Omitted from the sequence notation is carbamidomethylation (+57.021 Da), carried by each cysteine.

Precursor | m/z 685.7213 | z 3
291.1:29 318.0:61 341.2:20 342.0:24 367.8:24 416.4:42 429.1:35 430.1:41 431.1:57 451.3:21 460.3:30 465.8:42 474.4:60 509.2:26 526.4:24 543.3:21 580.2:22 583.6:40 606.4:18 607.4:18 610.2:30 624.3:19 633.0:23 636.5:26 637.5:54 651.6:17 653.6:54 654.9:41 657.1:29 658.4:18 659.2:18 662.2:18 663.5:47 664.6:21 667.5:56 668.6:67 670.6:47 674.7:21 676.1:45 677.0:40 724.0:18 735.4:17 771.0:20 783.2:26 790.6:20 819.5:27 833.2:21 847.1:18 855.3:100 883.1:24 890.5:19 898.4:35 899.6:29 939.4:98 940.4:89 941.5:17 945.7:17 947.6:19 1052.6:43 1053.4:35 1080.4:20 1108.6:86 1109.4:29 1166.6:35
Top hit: ARLGKPPVQPLYTTADAEK
How sure: almost certain, 99%
Modifications: none; Calculated mass: 2054.1160 Da; Precursor error: +12.7 ppm; Bond coverage: 10 of 18; Order not fixed by the main ion series: R2-L3, G4-K5, P10-L11, T13-D16, E18-K19
Ion assignments: 341.2 [b3], 474.4 [b9^2+], 526.4 [b5], 606.4 [b6-17], 662.2 [y18^3+], 668.6 [y12^2+], 735.4 [y7], 819.5 [b8], 855.3 [b16^2+], 890.5 [b17^2+], 898.4 [y8], 947.6 [b9], 1108.6 [y10], 1109.4 [y10 iso1]

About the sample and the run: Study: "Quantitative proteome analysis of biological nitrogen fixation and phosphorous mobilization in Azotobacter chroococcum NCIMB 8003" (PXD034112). Cells washed in phosphate buffer, sonicated, proteins precipitated with 2D Clean-Up kit, resuspended in urea buffer; label-free LC-MS/MS on Orbitrap Fusion. The sample: organism: Azotobacter chroococcum; strain: NCIMB 8003; material: cells. Digestion: trypsin. Spectra were recorded on Orbitrap Fusion using CID fragmentation. Fragment masses are of low resolution, good to about 0.5 m/z.